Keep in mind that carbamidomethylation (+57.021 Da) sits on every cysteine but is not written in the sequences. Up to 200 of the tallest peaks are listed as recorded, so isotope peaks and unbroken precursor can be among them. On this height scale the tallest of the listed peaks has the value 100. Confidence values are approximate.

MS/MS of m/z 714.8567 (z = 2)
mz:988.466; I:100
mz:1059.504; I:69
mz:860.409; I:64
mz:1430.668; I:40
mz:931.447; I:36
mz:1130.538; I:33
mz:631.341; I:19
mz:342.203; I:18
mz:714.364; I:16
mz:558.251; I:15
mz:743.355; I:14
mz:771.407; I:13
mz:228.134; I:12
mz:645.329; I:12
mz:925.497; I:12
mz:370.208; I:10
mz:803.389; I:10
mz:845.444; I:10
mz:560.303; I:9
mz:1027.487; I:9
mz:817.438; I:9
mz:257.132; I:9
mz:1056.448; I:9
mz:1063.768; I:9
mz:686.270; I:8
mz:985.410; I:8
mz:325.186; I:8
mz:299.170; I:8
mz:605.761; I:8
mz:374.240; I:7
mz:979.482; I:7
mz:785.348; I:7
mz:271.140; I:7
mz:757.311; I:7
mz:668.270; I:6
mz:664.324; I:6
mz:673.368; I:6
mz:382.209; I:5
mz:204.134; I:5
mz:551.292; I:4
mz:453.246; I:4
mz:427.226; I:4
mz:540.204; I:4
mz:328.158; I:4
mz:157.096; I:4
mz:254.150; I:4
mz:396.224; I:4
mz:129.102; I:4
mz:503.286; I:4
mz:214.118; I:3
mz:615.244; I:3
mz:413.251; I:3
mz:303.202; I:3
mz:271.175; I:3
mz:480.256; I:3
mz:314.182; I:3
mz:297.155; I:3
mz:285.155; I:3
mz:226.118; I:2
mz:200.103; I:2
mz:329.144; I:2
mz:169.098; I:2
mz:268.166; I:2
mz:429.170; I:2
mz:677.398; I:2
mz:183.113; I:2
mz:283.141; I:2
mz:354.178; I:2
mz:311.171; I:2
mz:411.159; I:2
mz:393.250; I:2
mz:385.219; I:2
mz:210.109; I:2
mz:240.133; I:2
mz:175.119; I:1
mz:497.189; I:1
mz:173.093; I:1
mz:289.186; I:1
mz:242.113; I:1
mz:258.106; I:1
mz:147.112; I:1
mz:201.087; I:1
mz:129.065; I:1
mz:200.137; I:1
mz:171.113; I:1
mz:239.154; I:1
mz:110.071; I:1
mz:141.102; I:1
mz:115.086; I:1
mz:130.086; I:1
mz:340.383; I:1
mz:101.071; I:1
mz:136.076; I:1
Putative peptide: GVAAAAGAGGDAGEAVGK [0.99]
Modified residues: none
Molecular formula: C58H97N19O23
Precursor error: -1.1 ppm
Share of listed intensity explained: 56%
Backbone bonds with an ion: 15 of 17
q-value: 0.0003
Protein match: Sas10 C-terminal domain-containing protein (CHLRE_09g394399v5, A0A2K3DEF5)
Residues: 426-443
Order taken from the database: G1-V2, G10-D11
Fragment assignments:
101.07  internal-AG-CO
129.07  internal-AG
129.10  a2
130.09  y1-NH3
147.11  y1
157.10  b2
171.11  internal-VA
173.09  internal-EA-CO
200.10  internal-AAG
200.14  a3
201.09  internal-EA
204.13  y2
214.12  internal-AAA
228.13  b3
258.11  internal-AGE
271.14  internal-AAAG
271.18  a4
285.16  internal-AAAA
299.17  b4
303.20  y3
329.14  internal-AGEA
370.21  b5
374.24  y4
480.26  b7-H2O
503.29  y5
551.29  b8-H2O
560.30  y6
631.34  y7
803.39  y9
860.41  y10
931.45  y11
988.47  y12
1059.50  y13
1130.54  y14

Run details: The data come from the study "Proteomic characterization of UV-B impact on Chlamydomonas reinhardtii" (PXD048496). The analysed material came from Chlamydomonas reinhardtii. The sample: material: cells, membrane-enriched pellet; treatment: control (UV-B blocked); time: 16 h; medium: High Salt Medium. The protease used was trypsin. Mass spectrometer used: Q Exactive HF.